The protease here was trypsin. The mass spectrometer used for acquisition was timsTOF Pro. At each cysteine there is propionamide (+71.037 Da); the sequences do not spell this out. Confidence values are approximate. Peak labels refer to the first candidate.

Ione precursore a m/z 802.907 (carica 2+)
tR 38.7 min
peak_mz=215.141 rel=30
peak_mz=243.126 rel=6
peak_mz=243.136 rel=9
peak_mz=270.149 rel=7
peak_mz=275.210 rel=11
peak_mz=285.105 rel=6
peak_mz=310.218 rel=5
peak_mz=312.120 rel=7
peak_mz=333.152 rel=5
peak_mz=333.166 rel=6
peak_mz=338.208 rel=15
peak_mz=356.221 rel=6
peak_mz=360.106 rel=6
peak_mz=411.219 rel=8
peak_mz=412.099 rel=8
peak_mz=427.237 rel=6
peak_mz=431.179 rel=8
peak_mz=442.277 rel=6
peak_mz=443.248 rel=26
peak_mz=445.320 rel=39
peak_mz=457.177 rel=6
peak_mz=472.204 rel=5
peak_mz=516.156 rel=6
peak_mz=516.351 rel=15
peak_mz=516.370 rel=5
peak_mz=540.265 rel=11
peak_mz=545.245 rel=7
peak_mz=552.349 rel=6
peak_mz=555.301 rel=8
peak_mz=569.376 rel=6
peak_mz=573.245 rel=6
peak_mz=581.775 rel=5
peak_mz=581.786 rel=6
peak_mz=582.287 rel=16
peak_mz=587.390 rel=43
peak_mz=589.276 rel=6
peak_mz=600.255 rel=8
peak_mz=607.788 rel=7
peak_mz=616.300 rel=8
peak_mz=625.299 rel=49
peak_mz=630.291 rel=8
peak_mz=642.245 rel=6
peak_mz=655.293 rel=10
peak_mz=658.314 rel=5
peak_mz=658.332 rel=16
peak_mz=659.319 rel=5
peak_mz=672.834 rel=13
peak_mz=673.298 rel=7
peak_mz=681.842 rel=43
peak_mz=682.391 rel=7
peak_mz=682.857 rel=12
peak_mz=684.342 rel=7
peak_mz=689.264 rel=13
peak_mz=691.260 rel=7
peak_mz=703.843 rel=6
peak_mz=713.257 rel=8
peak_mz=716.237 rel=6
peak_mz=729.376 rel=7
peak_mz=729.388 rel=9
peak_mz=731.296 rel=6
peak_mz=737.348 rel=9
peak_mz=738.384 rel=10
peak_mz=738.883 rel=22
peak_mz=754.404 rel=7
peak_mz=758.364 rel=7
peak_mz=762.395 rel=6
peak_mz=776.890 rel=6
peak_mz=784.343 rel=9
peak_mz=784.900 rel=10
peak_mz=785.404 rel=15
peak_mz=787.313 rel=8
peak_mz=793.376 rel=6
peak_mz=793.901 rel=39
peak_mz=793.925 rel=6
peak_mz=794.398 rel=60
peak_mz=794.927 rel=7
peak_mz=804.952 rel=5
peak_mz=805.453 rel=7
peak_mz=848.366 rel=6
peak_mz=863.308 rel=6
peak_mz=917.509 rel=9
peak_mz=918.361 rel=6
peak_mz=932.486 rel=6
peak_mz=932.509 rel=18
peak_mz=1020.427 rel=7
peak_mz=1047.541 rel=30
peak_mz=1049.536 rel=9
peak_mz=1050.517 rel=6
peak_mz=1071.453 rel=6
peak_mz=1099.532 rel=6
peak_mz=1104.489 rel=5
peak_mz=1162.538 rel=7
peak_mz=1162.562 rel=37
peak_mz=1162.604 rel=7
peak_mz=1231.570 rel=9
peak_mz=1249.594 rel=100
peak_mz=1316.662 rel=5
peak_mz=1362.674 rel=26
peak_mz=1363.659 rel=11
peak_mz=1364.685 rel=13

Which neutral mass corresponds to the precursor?
Applying (m/z − 1.00728) × 2 yields 1603.799 Da.

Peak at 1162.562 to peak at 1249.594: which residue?
With a residue mass of 87.032, serine (S) matches the gap of 87.032.

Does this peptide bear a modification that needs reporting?
Yes, modified as follows: deamidation on N5.

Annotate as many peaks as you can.
275.210 y2 +KK, 445.320 y4 +GL, 516.351 y5 +A, 587.390 y6 +A, 932.509 y9 +ESE, 1047.541 y10 +D, 1162.562 y11 +N[Deamidated], 581.786 y11++, 1249.594 y12 +S, 625.299 y12++, 1362.674 y13 +L, 681.842 y13++, 738.384 y14++ +L, 243.136 b2 +EL, 356.221 b3 +L, 443.248 b4 +S, 673.298 b6 +N[Deamidated]D, 1231.570 y12-H2O, 616.300 y12-H2O++, 672.834 y13-H2O++, 729.376 y14-H2O++, 338.208 b3-H2O, 540.265 b5-H2O, 655.293 b6-H2O, 784.343 b7-H2O, 1071.453 b10-H2O, 215.141 a2, 793.901 precursor-H2O++, 794.398 precursor-NH3++, 360.106 int N[Deamidated]DE, 431.179 int LSN[Deamidated]D

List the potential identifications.
ELLSN[Deamidated]DESEAAGLKK (confidence 0.99)

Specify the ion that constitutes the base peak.
mz=1249.594; ion=y12; description=the last 12 residues (SNDESEAAGLKK), charge 1+

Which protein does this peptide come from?
PH and SEC7 domain-containing protein 3 (PSD3, Q9NYI0), residues 994 to 1008.

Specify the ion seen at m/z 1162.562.
You are looking at y11 at m/z 1162.562, which corresponds to the last 11 residues (NDESEAAGLKK), charge 1+.

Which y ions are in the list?
y2, y4, y5, y6, y9, y10, y11, y12, y13 and y14.